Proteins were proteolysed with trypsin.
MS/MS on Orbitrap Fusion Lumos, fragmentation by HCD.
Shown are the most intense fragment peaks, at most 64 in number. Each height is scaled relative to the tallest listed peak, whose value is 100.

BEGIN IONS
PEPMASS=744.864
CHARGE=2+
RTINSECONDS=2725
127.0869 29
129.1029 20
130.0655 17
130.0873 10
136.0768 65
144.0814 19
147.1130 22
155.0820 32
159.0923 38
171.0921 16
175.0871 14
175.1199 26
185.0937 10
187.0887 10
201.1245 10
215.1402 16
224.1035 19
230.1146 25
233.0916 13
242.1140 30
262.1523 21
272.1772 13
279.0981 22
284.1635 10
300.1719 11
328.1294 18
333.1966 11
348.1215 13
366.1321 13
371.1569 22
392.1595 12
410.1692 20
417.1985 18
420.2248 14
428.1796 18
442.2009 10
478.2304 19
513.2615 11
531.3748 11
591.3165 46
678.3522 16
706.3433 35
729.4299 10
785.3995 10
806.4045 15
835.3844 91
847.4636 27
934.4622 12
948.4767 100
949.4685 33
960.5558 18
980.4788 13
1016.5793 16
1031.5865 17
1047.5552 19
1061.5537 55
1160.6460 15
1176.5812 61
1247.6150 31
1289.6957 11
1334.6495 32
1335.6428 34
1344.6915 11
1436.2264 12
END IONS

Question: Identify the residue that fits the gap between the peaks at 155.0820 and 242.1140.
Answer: Observed 87.0320, residue mass 87.0320, matched to serine (S).

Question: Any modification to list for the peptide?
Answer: No modification to report.

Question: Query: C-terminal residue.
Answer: The residue is arginine (R).

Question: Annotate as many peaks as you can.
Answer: 175.1199 (y1+ +R); 262.1523 (y2+ +S); 478.2304 (y4+ +SE); 591.3165 (y5+ +L); 706.3433 (y6+ +D); 835.3844 (y7+ +E); 948.4767 (y8+ +L); 1061.5537 (y9+ +L); 1176.5812 (y10+ +D); 1247.6150 (y11+ +A); 1334.6495 (y12+ +S); 155.0820 (b2+ +GP); 242.1140 (b3+ +S); 428.1796 (b5+ +AD); 224.1035 (b3-H2O+); 410.1692 (b5-H2O+); 127.0869 (a2+); 185.0937 (int(PS)); 201.1245 (int(LS)); 371.1569 (int(PSAD)); 417.1985 (int(LSES)); 1335.6428 (y12+ iso1)

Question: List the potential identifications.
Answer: GPSADLLEDLSESR, 0.99

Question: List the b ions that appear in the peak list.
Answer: b2, b3 and b5.

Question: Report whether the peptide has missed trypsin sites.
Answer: It has none.